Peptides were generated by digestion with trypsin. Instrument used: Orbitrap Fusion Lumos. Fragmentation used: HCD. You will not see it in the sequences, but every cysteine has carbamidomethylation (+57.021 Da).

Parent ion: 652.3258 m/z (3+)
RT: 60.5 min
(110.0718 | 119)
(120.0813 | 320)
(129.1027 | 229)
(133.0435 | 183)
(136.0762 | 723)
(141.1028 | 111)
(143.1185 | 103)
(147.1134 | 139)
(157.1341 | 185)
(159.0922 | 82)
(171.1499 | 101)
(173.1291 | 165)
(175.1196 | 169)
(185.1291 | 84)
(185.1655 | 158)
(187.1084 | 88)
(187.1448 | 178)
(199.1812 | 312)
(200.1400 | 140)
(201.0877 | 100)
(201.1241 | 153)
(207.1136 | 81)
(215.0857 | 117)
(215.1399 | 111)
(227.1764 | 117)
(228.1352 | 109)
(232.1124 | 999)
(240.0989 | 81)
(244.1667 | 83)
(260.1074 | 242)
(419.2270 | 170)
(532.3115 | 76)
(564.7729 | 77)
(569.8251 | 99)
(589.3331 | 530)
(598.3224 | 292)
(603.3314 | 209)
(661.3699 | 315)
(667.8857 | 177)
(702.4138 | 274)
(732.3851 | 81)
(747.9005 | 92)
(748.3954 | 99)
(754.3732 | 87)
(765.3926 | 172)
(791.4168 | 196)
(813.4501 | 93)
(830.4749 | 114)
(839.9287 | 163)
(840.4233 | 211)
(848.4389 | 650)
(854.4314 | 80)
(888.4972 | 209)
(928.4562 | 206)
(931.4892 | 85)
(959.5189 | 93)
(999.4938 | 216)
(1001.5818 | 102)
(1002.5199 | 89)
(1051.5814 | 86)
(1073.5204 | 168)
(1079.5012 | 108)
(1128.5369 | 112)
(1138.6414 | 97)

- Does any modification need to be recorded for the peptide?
  No modifications to list.

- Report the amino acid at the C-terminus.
  It is arginine (R).

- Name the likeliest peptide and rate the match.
  CVNSCPVHINIPEFIR, probability 99%

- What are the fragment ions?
  110.0718 immonium H | 120.0813 immonium F | 133.0435 a1 | 175.1196 y1 | 232.1124 a2 | 260.1074 b2 | 569.8251 y9(2+) | 661.3699 y5 | 667.8857 y11(2+) | 747.9005 y12(2+) | 748.3954 y12(2+) iso1 | 791.4168 y13(2+) | 839.9287 y14-17(2+) | 840.4233 y14-17(2+) iso1 | 848.4389 y14(2+) | 888.4972 y7 | 1001.5818 y8 | 1138.6414 y9

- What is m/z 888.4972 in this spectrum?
  The peak at m/z 888.4972 is assigned to y7, which represents the last 7 residues (NIPEFIR), charge 1+.